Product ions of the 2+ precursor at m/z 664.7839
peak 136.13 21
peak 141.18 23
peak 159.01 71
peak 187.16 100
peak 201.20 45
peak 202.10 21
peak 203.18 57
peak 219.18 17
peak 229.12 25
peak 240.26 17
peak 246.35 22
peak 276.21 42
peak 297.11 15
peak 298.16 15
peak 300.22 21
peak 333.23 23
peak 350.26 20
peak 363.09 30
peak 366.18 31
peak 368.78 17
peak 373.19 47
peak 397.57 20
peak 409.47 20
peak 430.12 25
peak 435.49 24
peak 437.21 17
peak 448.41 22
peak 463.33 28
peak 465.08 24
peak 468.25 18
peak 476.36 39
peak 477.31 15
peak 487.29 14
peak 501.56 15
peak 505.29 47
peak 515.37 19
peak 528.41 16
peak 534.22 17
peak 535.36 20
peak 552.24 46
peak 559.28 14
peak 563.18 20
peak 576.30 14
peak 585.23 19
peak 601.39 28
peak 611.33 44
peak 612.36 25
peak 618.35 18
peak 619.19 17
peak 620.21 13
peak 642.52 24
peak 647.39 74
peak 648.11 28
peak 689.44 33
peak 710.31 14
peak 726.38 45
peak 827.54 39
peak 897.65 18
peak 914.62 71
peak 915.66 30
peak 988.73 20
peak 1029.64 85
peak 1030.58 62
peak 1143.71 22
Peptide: GELDSTDSDYAR (99%)
Molecular formula: C53H81N15O25
Calculated monoisotopic mass: 1327.5528 Da
Explained intensity: 35%
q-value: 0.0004
Ion assignments:
136.13	immonium Y
159.01	a2
187.16	b2
246.35	y2
300.22	b3
409.47	y3
515.37	y9(2+)
585.23	b6-H2O
611.33	y5
726.38	y6
827.54	y7
914.62	y8
915.66	y8 isotope
1029.64	y9
1030.58	y9 isotope

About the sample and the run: Digestion: trypsin. Fragmentation | HCD. Fragment masses are of low resolution, good to about 0.5 m/z.